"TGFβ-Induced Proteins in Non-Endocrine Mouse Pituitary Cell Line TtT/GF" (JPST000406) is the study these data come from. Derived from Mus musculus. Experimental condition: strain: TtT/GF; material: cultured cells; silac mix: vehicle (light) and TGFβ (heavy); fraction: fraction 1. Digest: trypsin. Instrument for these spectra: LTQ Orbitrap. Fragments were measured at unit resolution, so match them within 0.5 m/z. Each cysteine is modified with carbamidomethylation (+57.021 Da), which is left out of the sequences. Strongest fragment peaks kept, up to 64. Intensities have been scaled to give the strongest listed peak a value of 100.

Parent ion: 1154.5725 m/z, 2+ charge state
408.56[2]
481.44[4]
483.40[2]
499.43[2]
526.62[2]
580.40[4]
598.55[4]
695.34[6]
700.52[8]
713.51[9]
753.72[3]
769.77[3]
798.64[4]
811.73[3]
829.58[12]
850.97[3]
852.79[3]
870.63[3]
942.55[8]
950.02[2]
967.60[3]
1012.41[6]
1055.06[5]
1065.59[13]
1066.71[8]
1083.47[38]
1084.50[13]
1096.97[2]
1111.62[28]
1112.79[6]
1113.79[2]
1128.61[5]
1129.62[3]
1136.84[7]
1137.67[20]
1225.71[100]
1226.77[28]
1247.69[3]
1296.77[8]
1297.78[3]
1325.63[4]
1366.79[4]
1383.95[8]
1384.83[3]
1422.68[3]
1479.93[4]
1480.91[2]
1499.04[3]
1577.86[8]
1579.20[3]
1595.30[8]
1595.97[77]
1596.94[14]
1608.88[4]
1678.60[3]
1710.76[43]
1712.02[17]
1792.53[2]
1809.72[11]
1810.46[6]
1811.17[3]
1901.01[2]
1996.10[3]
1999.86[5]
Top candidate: AQLSVVDPDSAPGEIEYEVQR[+6.0201]
Match confidence: 99%
Modifications: a heavy SILAC label on R21
Precursor error: -0.9 ppm
Species: Mus musculus
Neutral mass: 2307.130 Da
Identified fragments:
m/z 408.56: y3 +VQR[+6.0201]
m/z 700.52: y5 +YE
m/z 829.58: y6 +E
m/z 942.55: y7 +I
m/z 1128.61: y9 +GE
m/z 1225.71: y10 +P
m/z 1296.77: y11 +A
m/z 1383.95: y12 +S
m/z 1595.97: y14 +PD
m/z 798.64: y14²⁺
m/z 1710.76: y15 +D
m/z 1809.72: y16 +V
m/z 1996.10: y18 +SV
m/z 1055.06: y19²⁺ +L
m/z 499.43: b5
m/z 598.55: b6 +V
m/z 713.51: b7 +D
m/z 1012.41: b10 +PDS
m/z 1083.47: b11 +A
m/z 1479.93: b15
m/z 1608.88: b16 +E
m/z 1901.01: b18 +YE
m/z 1999.86: b19 +V
m/z 1111.62: y9-NH3
m/z 1577.86: y14-H2O
m/z 481.44: b5-H2O
m/z 580.40: b6-H2O
m/z 695.34: b7-H2O
m/z 1065.59: b11-H2O
m/z 1084.50: b11+i
m/z 1112.79: y9-NH3+i
m/z 1129.62: y9+i
m/z 1226.77: y10+i
m/z 1297.78: y11+i
m/z 1384.83: y12+i
m/z 1596.94: y14+i